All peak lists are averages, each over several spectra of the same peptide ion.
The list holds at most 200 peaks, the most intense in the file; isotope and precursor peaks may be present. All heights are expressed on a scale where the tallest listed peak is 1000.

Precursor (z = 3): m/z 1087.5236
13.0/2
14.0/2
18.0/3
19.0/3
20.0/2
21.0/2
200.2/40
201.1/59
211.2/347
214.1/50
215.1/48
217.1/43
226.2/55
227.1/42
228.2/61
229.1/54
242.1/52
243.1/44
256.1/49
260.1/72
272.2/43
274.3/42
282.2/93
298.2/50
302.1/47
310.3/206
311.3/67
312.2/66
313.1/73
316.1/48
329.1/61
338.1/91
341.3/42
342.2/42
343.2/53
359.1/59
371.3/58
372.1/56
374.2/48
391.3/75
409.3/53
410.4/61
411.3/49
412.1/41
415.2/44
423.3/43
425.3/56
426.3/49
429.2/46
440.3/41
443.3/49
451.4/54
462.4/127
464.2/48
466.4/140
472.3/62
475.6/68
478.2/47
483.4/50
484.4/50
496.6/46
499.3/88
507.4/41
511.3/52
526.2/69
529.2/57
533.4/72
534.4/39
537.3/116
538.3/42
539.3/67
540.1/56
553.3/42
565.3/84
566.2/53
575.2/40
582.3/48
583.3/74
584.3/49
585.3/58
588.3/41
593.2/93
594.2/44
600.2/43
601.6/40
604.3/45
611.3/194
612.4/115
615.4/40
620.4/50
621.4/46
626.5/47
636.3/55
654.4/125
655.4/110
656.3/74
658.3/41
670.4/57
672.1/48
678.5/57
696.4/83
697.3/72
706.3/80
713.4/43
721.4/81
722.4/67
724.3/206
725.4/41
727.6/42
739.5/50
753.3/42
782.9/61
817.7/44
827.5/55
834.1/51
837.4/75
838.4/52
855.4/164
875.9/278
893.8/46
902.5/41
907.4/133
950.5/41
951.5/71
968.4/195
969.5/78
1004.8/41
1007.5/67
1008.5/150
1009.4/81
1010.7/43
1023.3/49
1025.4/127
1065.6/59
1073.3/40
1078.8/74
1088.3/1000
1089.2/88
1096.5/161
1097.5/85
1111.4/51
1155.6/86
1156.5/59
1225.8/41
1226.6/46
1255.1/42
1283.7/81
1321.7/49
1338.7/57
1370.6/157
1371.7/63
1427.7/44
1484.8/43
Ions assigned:
  1370.6 y14
  1008.5 y10
  907.4 y9
  462.4 y4
  593.2 b6
  1155.6 y11
  1009.4 y10 isotope
  1283.7 y13
  721.4 y7
  706.3 b7
  391.3 y3
  533.4 y5
  260.1 y2
  1371.7 y14 isotope
  1156.5 y11 isotope
  620.4 y6
  1023.3 b10
  1226.6 y12
  594.2 b6 isotope
  575.2 b6-H2O
Sequence: E[Glu->pyro-Glu]AEGSHIM[Oxidation]LGAQNVDLNLSGAFTGETSAAMLK
Confidence: 0.99
Close rivals: -
Mods: cyclisation to pyroglutamate on E1 and oxidation on M8
Elemental formula: C138H222N38O49S2
Intensity explained: 15%
Protein match: Triosephosphate isomerase (tpiA, P0A858)
Residues: 53-84

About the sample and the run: Biological source: Escherichia coli. Fragmented using HCD. Fragments were measured at unit resolution, so match them within 0.5 m/z.